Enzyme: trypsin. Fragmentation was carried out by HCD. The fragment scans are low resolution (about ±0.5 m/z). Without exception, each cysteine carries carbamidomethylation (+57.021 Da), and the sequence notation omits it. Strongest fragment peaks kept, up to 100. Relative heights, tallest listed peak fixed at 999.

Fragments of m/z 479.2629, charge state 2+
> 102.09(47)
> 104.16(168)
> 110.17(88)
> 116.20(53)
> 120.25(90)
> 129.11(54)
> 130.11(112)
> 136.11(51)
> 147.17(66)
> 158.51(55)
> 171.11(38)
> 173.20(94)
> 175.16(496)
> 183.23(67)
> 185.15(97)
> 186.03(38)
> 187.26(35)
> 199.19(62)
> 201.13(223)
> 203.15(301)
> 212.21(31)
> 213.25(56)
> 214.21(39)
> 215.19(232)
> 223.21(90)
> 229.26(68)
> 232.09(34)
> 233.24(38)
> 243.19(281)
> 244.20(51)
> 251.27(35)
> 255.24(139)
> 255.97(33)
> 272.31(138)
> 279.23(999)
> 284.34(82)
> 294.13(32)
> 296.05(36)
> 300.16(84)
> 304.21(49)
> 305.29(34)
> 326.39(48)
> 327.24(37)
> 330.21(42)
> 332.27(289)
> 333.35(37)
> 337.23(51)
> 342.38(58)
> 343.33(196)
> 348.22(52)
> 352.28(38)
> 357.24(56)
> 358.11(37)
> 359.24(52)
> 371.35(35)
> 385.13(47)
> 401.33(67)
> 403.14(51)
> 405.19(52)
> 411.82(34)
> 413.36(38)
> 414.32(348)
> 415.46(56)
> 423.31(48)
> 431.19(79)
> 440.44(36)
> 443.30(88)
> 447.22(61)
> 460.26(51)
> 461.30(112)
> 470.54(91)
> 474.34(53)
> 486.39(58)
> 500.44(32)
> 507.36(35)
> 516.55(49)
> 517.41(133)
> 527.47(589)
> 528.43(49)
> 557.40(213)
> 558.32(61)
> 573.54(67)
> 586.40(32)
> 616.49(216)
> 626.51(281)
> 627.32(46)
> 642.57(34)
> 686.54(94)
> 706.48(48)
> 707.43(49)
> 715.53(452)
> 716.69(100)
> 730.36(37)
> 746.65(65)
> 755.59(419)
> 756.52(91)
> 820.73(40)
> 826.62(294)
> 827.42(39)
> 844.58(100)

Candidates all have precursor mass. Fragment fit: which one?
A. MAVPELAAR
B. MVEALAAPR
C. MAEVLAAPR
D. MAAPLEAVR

MAEVLAAPR, listed as C. Matched fragment ions of the b and y series: 7 for A, 10 for B, 13 for C and 9 for D.

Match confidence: firm, 99%
What each peak is: a2 or y1 at 175.16, b2-H2O at 185.15, b2 at 203.15, y2-NH3 at 255.24, y2 at 272.31, a3 at 304.21, b3 at 332.27, y3 at 343.33, b4-H2O at 413.36, y4 at 414.32, y4 M+1 at 415.46, precursor-H2O^2 at 470.54, y5 at 527.47, y5 M+1 at 528.43, y6 at 626.51, y6 M+1 at 627.32, b7 at 686.54, y7 at 755.59, y7 M+1 at 756.52, y8 at 826.62